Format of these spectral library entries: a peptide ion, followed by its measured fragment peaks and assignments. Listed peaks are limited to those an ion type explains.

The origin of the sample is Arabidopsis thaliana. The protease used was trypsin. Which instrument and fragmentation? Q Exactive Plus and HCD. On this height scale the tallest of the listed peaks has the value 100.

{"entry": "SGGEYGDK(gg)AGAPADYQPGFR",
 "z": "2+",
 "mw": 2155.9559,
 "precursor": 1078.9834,
 "mz_values": [175.118, 331.123, 442.239, 476.261, 486.231, 578.258, 604.316, 666.234, 767.379, 882.403, 908.373, 913.918, 914.426, 961.403, 979.401, 1006.955, 1036.437, 1050.496, 1069.981, 1089.453, 1107.464, 1121.523, 1178.558, 1249.589, 1390.584, 1491.719, 1663.783, 1681.690],
 "intensity_values": [10, 10, 6, 67, 5, 7, 12, 8, 23, 10, 9, 7, 9, 6, 18, 6, 5, 100, 8, 10, 33, 11, 50, 39, 5, 9, 5, 6],
 "assignment": ["y1", "b4", "K(gg)AGA internal", "y4", "GDK(gg)A internal", "YGDK(gg) internal", "y5", "b7", "y6", "y7", "b8", "y16²⁺", "y16²⁺ 13C", "b9-H2O", "b9", "y18²⁺", "b10", "y9", "prec-H2O²⁺", "b11-H2O", "b11", "y10", "y11", "y12", "b14", "y13", "y15", "b16"]}
P(correct): 0.99

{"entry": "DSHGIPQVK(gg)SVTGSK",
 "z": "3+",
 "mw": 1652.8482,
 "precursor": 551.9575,
 "mz_values": [101.071, 110.071, 129.102, 130.086, 147.112, 392.210, 397.146, 510.228, 572.817, 578.313, 735.345, 820.452],
 "intensity_values": [23, 61, 100, 31, 60, 63, 21, 62, 23, 57, 21, 27],
 "assignment": ["immonium Q", "immonium H", "y1-H2O", "y1-NH3", "y1", "y4", "b4", "b5", "y10²⁺", "y6", "b7", "y7"]}
P(correct): 0.99

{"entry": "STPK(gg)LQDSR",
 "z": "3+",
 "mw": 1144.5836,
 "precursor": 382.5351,
 "mz_values": [161.092, 175.119, 189.087, 262.151, 340.198, 377.178, 453.283, 479.259, 488.212, 505.235, 618.321, 696.366, 860.465],
 "intensity_values": [61, 27, 49, 100, 18, 20, 10, 100, 8, 17, 32, 24, 15],
 "assignment": ["a2", "y1", "b2", "y2", "PK(gg) internal", "y3", "PK(gg)L internal", "y7²⁺", "y4-NH3", "y4", "y5", "PK(gg)LQD internal", "y6"]}
P(correct): 0.99